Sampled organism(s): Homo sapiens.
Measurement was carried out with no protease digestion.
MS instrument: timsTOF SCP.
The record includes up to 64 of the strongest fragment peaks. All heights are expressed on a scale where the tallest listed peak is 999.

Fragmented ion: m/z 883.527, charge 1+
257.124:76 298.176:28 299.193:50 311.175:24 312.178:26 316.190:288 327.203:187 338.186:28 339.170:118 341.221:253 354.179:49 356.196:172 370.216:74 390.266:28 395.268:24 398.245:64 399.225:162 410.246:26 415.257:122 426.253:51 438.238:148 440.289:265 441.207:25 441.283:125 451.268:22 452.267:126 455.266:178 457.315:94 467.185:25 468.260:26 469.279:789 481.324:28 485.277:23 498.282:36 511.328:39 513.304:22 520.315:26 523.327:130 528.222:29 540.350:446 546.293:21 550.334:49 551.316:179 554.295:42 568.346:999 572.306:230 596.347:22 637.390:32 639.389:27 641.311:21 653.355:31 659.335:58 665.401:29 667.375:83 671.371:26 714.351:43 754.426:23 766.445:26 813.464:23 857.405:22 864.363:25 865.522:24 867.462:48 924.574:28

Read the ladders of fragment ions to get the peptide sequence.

The neutral mass is 882.520 Da for the 1+ precursor at m/z 883.527.

The y ions, taken from the C-terminus, build up from water plus a proton (19.018):
y? 316.190: +297.172 = an open gap
y? 415.257: +99.067 = V
y? 671.371: +256.114 = perhaps Q + Q
Between the last y ion and the whole peptide (MH+): 212.16 = perhaps L/I + V (order unknown)

The b ladder begins at 1.007 (a proton) and is read from the N-terminus:
b? 341.221: +340.214 = an open gap
b? 398.245: +57.024 = G
b? 469.279: +71.034 = A
b? 568.346: +99.067 = V
b? 665.401: +97.055 = P
b? 766.445: +101.044 = T
The gap from the last b ion to the whole peptide (MH+, less water) is 99.07, which corresponds to V

Given the precursor mass, the b ion at 341.221 and the y ion at 671.371 break bonds that are 128.06 apart: Q

Together the steps give [212.16]QGAVPTV, with each open stretch written as its mass.

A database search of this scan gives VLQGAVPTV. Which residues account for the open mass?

Gap 212.16 -> VL (212.152)
Whole peptide: calculated 882.517 Da, measured 882.520.

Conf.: 0.99
Peak assignments: 257.124 is int. QGA | 298.176 is y3-18 | 316.190 is y3 | 341.221 is b3 | 356.196 is int. QGAV | 370.216 is int. LQGA | 398.245 is b4 | 415.257 is y4 | 441.283 is a5 | 451.268 is b5-18 | 469.279 is b5 | 540.350 is a6 | 550.334 is b6-18 | 551.316 is b6-17 | 568.346 is b6 | 653.355 is y7-18 | 665.401 is b7 | 671.371 is y7 | 766.445 is b8 | 865.522 is precursor-18